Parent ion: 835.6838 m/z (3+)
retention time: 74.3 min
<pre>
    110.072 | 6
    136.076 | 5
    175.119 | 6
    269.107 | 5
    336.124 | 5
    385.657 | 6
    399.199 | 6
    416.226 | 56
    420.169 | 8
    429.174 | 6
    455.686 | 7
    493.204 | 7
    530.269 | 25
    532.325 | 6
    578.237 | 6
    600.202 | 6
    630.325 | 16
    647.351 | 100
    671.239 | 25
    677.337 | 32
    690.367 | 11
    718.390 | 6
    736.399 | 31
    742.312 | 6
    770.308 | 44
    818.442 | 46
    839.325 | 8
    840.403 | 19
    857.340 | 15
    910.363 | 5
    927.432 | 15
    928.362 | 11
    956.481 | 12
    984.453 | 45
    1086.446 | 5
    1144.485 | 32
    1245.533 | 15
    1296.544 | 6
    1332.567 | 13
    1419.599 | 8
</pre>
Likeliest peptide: HMC[Carbamidomethyl]GNAVSAGTSSTC[Carbamidomethyl]GSYFNPGSR (almost certain, 99%)
Theoretical neutral mass: 2504.0267 Da; Precursor mass error: +1.1 ppm; Residues whose order the peaks leave open: H1-M2, C3-N5, A9-G10, P21-S23
Assigned peaks: 110.07 imm. H, 136.08 imm. Y, 175.12 y1, 269.11 b2, 336.12 b6^2, 385.66 b7^2, 399.20 y4-NH3, 416.23 y4, 420.17 b8-H2O^2, 429.17 b8^2, 455.69 b9-H2O^2, 493.20 b10^2, 530.27 y5, 578.24 b12-H2O^2, 600.20 b5, 671.24 b6, 677.34 y6, 742.31 a7, 770.31 b7, 839.33 b8-H2O, 840.40 y7, 857.34 b8, 910.36 b9-H2O, 927.43 y8, 984.45 y9, 1086.45 b11, 1144.49 y10, 1245.53 y11, 1332.57 y12, 1419.60 y13

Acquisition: The sample was prepared from Homo sapiens. Recorded for this sample: material: stimulated saliva; extract: LysC and trypsin digest; method: nano-LC C18 reversed phase, Q Exactive HF, top12 DDA HCD. Ions fragmented via HCD.